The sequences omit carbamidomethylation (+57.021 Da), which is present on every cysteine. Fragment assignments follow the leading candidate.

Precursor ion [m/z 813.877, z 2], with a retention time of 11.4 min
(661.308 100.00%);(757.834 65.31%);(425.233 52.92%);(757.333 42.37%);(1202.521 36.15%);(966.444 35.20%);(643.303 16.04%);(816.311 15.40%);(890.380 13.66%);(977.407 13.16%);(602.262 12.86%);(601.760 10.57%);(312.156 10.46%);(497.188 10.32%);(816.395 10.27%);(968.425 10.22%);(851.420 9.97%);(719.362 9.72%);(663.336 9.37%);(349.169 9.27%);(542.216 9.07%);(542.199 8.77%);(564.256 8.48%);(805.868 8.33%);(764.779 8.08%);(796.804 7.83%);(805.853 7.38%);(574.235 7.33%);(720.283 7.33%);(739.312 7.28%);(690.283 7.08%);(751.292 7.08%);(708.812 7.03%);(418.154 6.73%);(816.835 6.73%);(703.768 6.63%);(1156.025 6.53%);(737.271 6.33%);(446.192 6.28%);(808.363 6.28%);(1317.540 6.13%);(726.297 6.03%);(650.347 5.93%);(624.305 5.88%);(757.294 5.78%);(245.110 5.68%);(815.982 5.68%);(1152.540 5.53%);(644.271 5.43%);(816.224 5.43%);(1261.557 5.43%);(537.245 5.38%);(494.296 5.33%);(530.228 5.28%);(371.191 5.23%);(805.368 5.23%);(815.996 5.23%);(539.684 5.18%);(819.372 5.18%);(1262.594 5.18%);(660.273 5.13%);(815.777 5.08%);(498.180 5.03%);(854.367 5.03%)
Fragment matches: 349.169 is y3+, 564.256 is y5+, 661.308 is y6+, 890.380 is y8+, 977.407 is y9+, 1202.521 is y11+, 601.760 is y11++, 1317.540 is y12+, 708.812 is y13++, 757.333 is y14++, 425.233 is b4+, 650.347 is b6+, 851.420 is b8+, 966.444 is b9+, 245.110 is y2-NH3+, 643.303 is y6-H2O+, 644.271 is y6-NH3+, 719.362 is b7-H2O+, 1261.557 is b12-NH3+, 805.368 is precursor-NH3++, 418.154 is int. SQSD, 542.216 is int. PQSND, 602.262 is y11++ isotope, 757.834 is y14++ isotope, 805.868 is precursor-NH3++ isotope
Best candidate: IPVDPQSNDPSQSDK
Confidence: 0.99
Modified residues: none; Elemental formula: C67H107N19O28; Calculated monoisotopic mass: 1625.7533 Da; Backbone bonds with an ion: 10 of 14; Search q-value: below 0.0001; Precursor neutral mass: 1625.739 Da; Stretches of unproven order: P5-Q6, S11-Q12, S13-K15

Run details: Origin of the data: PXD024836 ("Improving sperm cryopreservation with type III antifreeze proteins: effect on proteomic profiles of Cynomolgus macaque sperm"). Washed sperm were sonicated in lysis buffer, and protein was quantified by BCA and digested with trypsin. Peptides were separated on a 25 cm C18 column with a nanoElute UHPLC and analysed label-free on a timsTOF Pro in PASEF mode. The sample: organism: Macaca fascicularis; material: sperm. The digestion used trypsin. Spectrometer: timsTOF Pro.